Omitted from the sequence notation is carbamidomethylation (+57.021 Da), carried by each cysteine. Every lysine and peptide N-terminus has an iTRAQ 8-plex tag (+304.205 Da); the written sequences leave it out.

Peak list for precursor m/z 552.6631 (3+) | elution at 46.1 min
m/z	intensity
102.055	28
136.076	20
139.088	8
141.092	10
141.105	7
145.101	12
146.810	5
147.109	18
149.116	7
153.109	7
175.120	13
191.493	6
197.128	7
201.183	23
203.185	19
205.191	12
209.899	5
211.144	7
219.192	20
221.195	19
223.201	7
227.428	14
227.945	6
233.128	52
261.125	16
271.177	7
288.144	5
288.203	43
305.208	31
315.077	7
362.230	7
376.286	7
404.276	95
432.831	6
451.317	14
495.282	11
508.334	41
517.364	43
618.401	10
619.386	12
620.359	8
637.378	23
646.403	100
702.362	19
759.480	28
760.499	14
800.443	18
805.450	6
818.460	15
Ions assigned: y1 at 451.317 | y2 at 508.334 | y3 at 637.378 | y4 at 800.443 | b1 at 404.276 | b2 at 517.364 | b3 at 646.403 | b4 at 759.480 | y3-NH3 at 620.359 | a1 at 376.286 | a3 at 618.401 | int. LP at 211.144 | imm E at 102.055 | imm Y at 136.076
Peptide: VLELPYEGK, probability 0.99
Precursor error: -4.9 ppm
Share of listed intensity explained: 48%
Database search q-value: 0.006
Neutral mass: 1654.967 Da
Stretches of unproven order: none

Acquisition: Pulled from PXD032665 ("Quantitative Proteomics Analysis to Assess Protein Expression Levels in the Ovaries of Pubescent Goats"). Sampled organism(s): Capra hircus. Conditions of this sample: strain: Anhui white goat; material: ovary; itraq mix: prepubertal and pubertal ovaries. The digest was prepared with trypsin. Data were collected on Q Exactive HF.